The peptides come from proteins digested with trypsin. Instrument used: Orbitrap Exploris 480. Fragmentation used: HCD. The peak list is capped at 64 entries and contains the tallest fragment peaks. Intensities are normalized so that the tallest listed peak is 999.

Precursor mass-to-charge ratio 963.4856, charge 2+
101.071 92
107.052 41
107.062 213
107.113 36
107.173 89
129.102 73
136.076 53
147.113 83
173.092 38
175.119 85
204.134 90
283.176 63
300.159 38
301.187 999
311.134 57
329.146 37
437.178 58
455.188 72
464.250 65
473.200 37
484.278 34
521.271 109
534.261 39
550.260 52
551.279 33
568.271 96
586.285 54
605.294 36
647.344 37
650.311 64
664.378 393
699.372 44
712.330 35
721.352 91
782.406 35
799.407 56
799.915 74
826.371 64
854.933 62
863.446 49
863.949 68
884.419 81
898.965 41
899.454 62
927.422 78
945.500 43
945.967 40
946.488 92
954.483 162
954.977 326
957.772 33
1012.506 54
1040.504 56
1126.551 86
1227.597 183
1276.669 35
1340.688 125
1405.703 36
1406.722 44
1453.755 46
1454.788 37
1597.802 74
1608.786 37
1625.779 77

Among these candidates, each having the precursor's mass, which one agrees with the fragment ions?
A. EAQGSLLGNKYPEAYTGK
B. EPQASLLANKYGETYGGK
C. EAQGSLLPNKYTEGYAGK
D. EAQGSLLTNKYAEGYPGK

D, sequence EAQGSLLTNKYAEGYPGK. Matches (b and y ions) = 13 for A, 3 for B, 13 for C and 24 for D.

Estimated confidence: very strong
Fragment assignments:
147.11,y1+
204.13,y2+
301.19,y3+
464.25,y4+
521.27,y5+
650.31,y6+
721.35,y7+
884.42,y8+
1012.51,y9+
1126.55,y10+
1227.60,y11+
1340.69,y12+
1453.76,y13+
1597.80,y15+
799.41,y15++
863.45,y16++
898.97,y17++
329.15,b3+
473.20,b5+
586.29,b6+
699.37,b7+
1276.67,b12+
1405.70,b13+
1625.78,b15+
129.10,y1-H2O+
283.18,y3-H2O+
605.29,y11-H2O++
854.93,y16-NH3++
311.13,b3-H2O+
455.19,b5-H2O+
568.27,b6-H2O+
782.41,b8-H2O+
173.09,a2+
954.48,prec-H2O++
954.98,prec-NH3++
101.07,Q immonium
136.08,Y immonium
799.92,y15++ M+1
863.95,y16++ M+1